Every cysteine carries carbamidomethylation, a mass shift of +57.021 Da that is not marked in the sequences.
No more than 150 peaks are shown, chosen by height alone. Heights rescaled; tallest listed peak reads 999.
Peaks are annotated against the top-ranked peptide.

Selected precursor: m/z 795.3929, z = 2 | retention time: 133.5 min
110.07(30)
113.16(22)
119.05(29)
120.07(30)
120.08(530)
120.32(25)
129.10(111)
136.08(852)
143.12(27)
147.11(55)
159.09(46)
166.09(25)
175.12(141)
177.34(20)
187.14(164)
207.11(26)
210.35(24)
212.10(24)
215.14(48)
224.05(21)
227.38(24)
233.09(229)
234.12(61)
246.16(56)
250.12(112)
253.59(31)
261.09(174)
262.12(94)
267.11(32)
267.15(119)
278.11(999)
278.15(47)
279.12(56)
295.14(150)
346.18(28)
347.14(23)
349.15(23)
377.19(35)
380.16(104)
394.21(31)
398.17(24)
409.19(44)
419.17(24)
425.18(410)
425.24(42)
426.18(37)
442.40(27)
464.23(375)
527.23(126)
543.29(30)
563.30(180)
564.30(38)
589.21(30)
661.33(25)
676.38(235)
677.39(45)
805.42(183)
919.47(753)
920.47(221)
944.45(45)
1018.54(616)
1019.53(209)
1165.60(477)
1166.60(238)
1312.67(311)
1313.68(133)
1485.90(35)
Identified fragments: y1 at 175.12 | y2 at 246.16 | y3 at 377.19 | y4 at 464.23 | y5 at 563.30 | y6 at 676.38 | y7 at 805.42 | y8 at 919.47 | y9 at 1018.54 | y10 at 1165.60 | y11 at 1312.67 | b2 at 278.11 | b3 at 425.18 | y7-H2O++ at 394.21 | b2-NH3 at 261.09 | a2 at 250.12 | internal-NF-CO at 234.12 | internal-NF at 262.12 | internal-FF-CO at 267.15 | internal-FF at 295.14 | internal-NFF at 409.19 | immonium F at 120.08 | immonium Y at 136.08 | b2 13C at 279.12 | b3 13C at 426.18 | y5 13C at 564.30 | y6 13C at 677.39 | y8 13C at 920.47 | y9 13C at 1019.53 | y10 13C at 1166.60 | y11 13C at 1313.68
Candidate peptides:
#1 YNFFVNELVSMAR (99%)
Modifications: none | Calculated monoisotopic mass: 1588.7708 Da | Error: +0.3 ppm | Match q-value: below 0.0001 | From protein: Methyltransferase domain-containing protein (NEMVEDRAFT_v1g248028, A7SY09) | Position in protein: 50-62 | Protein's organism: Nematostella vectensis | Observed mass: 1588.771 Da

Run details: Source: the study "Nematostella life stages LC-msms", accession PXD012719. The sample comes from Nematostella vectensis. The enzyme used for digestion was trypsin. The instrument in this experiment was Q Exactive; ions were fragmented by HCD.